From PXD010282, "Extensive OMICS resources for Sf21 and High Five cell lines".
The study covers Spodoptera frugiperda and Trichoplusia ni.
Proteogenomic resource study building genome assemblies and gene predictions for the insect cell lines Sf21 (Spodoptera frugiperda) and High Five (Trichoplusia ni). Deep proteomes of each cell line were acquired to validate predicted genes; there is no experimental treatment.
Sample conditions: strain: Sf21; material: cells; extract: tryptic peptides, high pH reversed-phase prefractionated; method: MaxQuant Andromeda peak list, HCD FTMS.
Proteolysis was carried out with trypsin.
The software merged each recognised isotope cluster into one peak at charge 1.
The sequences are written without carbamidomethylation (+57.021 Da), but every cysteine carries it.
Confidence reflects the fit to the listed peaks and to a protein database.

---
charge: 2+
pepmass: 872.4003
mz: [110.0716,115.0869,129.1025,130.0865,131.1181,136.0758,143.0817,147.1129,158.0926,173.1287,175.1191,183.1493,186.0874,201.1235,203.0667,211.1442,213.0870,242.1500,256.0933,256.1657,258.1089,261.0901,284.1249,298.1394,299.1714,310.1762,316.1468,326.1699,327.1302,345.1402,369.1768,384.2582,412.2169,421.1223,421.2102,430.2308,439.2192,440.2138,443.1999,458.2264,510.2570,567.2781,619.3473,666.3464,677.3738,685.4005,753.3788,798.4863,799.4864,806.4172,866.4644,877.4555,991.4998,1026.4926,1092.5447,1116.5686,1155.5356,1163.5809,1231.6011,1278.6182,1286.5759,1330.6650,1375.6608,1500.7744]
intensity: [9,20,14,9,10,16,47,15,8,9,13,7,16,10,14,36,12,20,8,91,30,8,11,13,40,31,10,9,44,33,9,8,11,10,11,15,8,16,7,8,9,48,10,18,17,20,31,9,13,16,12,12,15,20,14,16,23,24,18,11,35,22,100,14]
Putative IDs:
* AADSIMECLSVGAEYK (prob. 99%)
Mods: only the fixed ones | Formula: C73H118N18O27S2 | Precursor mass error: +0.3 ppm | Matched intensity: 42% | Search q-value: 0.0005 | Measured neutral mass: 1742.786 Da | Residues whose order the peaks leave open: none
Peak identities:
147.1129  y1
310.1762  y2
439.2192  y3
510.2570  y4
567.2781  y5
666.3464  y6
753.3788  y7
866.4644  y8
1026.4926  y9
1155.5356  y10
1286.5759  y11
143.0817  b2
258.1089  b3
345.1402  b4
458.2264  b5
129.1025  y1-H2O
130.0865  y1-NH3
421.2102  y3-H2O
327.1302  b4-H2O
440.2138  b5-H2O
115.0869  a2
430.2308  a5
421.1223  int(MEC)
136.0758  imm. Y